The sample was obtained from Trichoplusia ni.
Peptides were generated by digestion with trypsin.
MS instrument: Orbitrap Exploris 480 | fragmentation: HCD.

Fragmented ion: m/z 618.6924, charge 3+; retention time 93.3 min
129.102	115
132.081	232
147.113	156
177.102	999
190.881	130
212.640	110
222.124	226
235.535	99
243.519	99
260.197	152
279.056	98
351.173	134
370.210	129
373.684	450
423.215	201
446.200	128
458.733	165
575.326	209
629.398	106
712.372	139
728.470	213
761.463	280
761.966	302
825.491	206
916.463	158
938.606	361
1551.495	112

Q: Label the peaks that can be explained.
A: 177.102 a(1), 373.684 b(5)++, 938.606 y(8), 761.966 y(13)++ isotope, 761.463 y(13)++, 728.470 y(6), 825.491 y(14)++, 423.215 b(6)++, 458.733 b(7)++, 916.463 b(7), 147.113 y(1), 260.197 y(2), 370.210 int. QQI, 129.102 y(1)-H2O, 629.398 y(5)

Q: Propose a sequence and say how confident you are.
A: [Carbamidomethyl]-FQEQRVAPLVQQILK 90%

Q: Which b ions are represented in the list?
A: b5, b6 and b7.

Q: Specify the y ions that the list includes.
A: y1, y2, y5, y6, y8, y13 and y14.

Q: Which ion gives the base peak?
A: mz=177.102; ion=a(1); description=the first residue (F), charge 1+, minus CO

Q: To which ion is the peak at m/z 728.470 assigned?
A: The m/z 728.470 peak is y(6), meaning the last 6 residues (VQQILK), charge 1+.